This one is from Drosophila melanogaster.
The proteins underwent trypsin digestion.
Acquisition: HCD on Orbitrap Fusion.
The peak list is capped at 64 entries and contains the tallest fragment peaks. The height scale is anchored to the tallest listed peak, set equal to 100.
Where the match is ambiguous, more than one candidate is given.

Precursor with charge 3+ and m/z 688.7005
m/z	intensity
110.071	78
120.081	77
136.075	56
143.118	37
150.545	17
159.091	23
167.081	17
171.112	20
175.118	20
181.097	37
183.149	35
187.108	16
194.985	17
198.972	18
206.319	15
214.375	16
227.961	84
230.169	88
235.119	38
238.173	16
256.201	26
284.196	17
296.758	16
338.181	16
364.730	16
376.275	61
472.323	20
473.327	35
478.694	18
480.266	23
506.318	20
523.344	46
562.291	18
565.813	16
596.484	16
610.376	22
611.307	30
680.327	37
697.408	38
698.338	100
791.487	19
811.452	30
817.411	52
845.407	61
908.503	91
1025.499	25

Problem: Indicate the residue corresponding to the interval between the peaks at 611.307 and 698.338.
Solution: Spacing 87.031 -> serine (S), residue mass 87.032.

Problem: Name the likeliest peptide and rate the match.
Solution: [TMT6plex]-SYMSFPTLPNSSFK[TMT6plex] - 99%

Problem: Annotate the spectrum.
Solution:
mz,ion
376.275,y1 +K[TMT6plex]
523.344,y2 +F
610.376,y3 +S
697.408,y4 +S
811.452,y5 +N
908.503,y6 +P
480.266,b2 +[TMT6plex]-SY
611.307,b3 +M
698.338,b4 +S
845.407,b5 +F
506.318,y2-NH3
680.327,b4-H2O
1025.499,b7-H2O
817.411,a5
120.081,imm F
136.075,imm Y
230.169,cleaved tag

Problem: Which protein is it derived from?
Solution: Terribly reduced optic lobes, isoform BD (trol, A0ACD4DAU3), residues 3794 to 3807; the same sequence is also encoded elsewhere (other genes: 1).

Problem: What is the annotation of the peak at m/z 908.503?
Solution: mz=908.503; ion=y6; description=the last 6 residues (PNSSFK), charge 1+

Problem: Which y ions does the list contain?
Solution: y1, y2, y3, y4, y5 and y6.